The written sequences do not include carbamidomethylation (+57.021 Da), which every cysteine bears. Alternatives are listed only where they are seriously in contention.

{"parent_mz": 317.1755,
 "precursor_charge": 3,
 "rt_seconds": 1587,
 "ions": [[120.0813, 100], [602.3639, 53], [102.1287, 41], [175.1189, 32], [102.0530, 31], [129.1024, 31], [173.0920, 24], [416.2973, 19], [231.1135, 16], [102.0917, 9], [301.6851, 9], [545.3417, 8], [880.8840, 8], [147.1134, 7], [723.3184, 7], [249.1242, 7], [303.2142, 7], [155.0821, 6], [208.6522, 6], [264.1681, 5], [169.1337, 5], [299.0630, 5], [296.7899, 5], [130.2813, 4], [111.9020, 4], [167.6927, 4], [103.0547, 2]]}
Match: AEFGELKR
Est. probability: 99%
Modified residues: none
Calculated mass: 948.5029 Da
Error: +1.9 ppm
Bonds covered: 5 of 7
Observed mass: 948.505 Da
Stretches of unproven order: A1-F3
Peak identities:
120.0813,Imm-F
173.0920,a2
175.1189,y1
208.6522,y3²⁺
264.1681,y4-H2O²⁺
301.6851,y5²⁺
303.2142,y2
416.2973,y3
545.3417,y4
602.3639,y5

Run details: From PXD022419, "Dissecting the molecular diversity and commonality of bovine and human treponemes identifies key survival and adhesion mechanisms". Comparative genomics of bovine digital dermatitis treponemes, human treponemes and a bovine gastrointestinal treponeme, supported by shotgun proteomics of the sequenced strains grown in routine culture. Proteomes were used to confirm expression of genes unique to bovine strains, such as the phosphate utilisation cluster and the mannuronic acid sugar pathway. The protease used was trypsin. Source instrument: Q Exactive.